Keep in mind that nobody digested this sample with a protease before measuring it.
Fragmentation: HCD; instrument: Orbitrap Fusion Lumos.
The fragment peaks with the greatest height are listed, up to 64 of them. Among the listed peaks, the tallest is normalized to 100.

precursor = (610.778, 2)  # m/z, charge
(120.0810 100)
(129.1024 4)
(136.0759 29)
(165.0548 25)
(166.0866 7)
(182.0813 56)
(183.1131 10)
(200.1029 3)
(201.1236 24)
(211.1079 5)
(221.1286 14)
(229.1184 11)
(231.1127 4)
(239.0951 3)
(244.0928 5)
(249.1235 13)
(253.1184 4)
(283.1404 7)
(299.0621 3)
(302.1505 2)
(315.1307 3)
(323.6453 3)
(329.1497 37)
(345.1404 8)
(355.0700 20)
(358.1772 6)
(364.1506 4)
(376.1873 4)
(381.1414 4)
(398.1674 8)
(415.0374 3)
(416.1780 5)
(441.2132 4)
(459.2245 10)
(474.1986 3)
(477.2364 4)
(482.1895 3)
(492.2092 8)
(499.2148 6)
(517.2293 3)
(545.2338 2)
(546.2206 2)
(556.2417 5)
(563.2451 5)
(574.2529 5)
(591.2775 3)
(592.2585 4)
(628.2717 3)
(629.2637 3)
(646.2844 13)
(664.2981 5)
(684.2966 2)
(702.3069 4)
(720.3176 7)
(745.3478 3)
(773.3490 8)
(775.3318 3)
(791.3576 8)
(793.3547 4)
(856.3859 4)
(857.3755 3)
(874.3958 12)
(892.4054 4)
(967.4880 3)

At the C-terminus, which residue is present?
Residue: tyrosine (Y).

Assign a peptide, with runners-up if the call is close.
EVFTDQATFY (0.99)

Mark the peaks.
y1 182.08
y2 329.15
b2 229.12
b3 376.19
b4 477.24
b5 592.26
b6 720.32
b7 791.36
b8 892.41
b2-18 211.11
b3-18 358.18
b4-18 459.22
b5-18 574.25
b6-18 702.31
b7-18 773.35
b8-18 874.40
a2 201.12
int. QA 200.10
int. FT-28 221.13
int. FT-18 231.11
int. DQ 244.09
int. FT 249.12
int. DQA 315.13
int. TDQ 345.14
int. FTD 364.15
int. TDQA 416.18
int. FTDQ 492.21
immonium F 120.08
immonium Y 136.08

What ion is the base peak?
m/z 120.0810 is immonium F: the immonium ion of phenylalanine.

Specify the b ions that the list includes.
b2, b3, b4, b5, b6, b7 and b8.